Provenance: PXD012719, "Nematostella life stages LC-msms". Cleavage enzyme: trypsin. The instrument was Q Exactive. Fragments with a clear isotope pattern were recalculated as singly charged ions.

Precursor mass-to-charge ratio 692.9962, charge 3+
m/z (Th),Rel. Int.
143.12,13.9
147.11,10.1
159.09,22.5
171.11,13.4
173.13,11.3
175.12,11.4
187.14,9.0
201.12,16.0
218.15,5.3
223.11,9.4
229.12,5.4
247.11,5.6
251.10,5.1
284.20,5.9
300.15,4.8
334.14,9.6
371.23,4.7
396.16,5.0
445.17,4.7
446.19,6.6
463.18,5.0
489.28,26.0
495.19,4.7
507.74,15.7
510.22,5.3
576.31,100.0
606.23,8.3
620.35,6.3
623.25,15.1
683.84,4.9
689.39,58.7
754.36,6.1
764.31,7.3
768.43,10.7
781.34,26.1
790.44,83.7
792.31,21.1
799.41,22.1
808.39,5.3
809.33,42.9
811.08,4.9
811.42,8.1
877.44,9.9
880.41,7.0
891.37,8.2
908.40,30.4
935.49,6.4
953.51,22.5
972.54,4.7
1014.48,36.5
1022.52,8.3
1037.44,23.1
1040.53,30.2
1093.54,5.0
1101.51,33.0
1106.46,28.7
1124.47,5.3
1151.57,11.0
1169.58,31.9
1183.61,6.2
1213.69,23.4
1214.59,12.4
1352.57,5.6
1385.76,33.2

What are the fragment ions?
y1 175.12; y4 489.28; y5 576.31; y6 689.39; y7 790.44; y8 953.51; y9 1040.53; y10 1169.58; b4 495.19; b5 623.25; b6 809.33; b7 908.40; b8 1037.44; b9 1124.47; y8-H2O 935.49; y9-H2O 1022.52; y10-H2O 1151.57; b5-NH3 606.23; b6-NH3 792.31; b6-H2O++ 396.16; b7-NH3 891.37; b7-NH3++ 446.19; b8-H2O++ 510.22; b9-H2O 1106.46; a6 781.34; a7 880.41; LS-CO internal 173.13; LS internal 201.12; SY-CO internal 223.11; VE internal 229.12; SY internal 251.10; Imm-W 159.09

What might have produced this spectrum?
QDHNQWVESYTLSSNLR
Certainty: 99%
Could also be: n/a

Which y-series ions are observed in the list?
y1, y4, y5, y6, y7, y8, y9 and y10.